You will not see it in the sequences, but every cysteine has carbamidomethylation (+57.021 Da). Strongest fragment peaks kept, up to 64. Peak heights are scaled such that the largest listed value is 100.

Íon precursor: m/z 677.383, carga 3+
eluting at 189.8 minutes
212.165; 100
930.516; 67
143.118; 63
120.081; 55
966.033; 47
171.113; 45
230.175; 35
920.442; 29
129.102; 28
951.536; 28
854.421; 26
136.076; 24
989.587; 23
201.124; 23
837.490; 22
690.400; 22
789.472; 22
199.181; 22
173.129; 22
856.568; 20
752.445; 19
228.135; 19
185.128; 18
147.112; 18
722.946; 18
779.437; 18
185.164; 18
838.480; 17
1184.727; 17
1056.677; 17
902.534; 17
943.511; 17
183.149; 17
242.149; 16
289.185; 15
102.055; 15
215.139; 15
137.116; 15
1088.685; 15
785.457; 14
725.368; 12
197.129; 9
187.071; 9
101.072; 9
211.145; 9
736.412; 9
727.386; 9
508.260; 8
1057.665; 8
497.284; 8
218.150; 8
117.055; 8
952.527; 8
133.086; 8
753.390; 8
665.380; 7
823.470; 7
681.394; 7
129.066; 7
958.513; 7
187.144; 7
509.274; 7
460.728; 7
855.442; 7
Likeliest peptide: VAGENDFLQTVINKVIAAK
P(correct): 0.99
Runners-up: none in contention
Modified residues: none; Theoretical neutral mass: 2029.1208 Da; Matched intensity: 40%; Organism: Homo sapiens; Precursor neutral mass: 2029.127 Da; Order not fixed by the main ion series: N5-D6, F7-L8, T10-V11, I12-I16
Annotation: imm. Q = 101.072, imm. E = 102.055, imm. F = 120.081, y1-H2O = 129.102, a2 = 143.118, y1 = 147.112, b2 = 171.113, y2-NH3 = 201.124, y2 = 218.150, b3 = 228.135, y3 = 289.185, y13++ = 722.946, y15++ = 837.490, y8 = 856.568, y17++ = 930.516, y18++ = 966.033, y10 = 1056.677, y11 = 1184.727

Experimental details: The biological source of the sample is Homo sapiens. Sample conditions: material: prostate tissue, FFPE radical prostatectomy; extract: whole cell protein extract, FASP digest; method: super-SILAC spike-in, SAX fractionation, Q Exactive. Which fragmentation method? HCD.